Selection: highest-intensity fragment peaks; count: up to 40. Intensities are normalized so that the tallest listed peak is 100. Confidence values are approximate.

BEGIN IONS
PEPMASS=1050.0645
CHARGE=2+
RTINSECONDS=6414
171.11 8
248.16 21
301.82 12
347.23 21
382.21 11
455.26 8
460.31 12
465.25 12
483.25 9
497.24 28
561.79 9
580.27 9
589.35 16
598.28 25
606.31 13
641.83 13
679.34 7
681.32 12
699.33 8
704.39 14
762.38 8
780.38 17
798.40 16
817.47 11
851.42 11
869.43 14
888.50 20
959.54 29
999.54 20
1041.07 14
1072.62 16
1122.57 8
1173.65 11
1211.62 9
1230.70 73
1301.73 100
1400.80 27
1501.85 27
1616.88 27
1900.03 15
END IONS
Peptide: TPGGGLDTVAGTLAALDEIVTK
Estimated confidence: 99%
Theoretical neutral mass: 2098.1158 Da; Matched intensity: 88%; Cleavages seen: 15 of 21; Protein match: protein disulfide-isomerase (SMACR_02589, A0A8S8ZYZ5); Protein positions: 200-221; Organism: Sordaria macrospora; Observed mass: 2098.114 Da
Ions assigned: y13 1301.73 | y12 1230.70 | y9 959.54 | int(PGGGLD) 497.24 | y15 1501.85 | y14 1400.80 | y16 1616.88 | b7 598.28 | y3 347.23 | y2 248.16 | y8 888.50 | y21^2 999.54 | b9-18 780.38 | b9 798.40 | y5 589.35 | y10 1072.62 | prec-18^2 1041.07 | y6 704.39 | b10 869.43 | b8-18 681.32 | y4 460.31 | b6-18 465.25 | int(PGGGL) 382.21 | y7 817.47 | b10-18 851.42 | b7-18 580.27 | b6 483.25 | b14 1211.62 | b8 699.33 | b13-18 1122.57 | a6 455.26 | a2 171.11

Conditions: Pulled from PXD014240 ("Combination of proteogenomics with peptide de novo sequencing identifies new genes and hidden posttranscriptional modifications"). The sample comes from Sordaria macrospora. Sample details: strain: R19027 (wild type); genotype: wild type; genome: PRJNA391581; material: mycelium; time: 7 days; medium: BMM liquid medium; method: trypsin digestion, pH 8. The digesting enzyme was trypsin.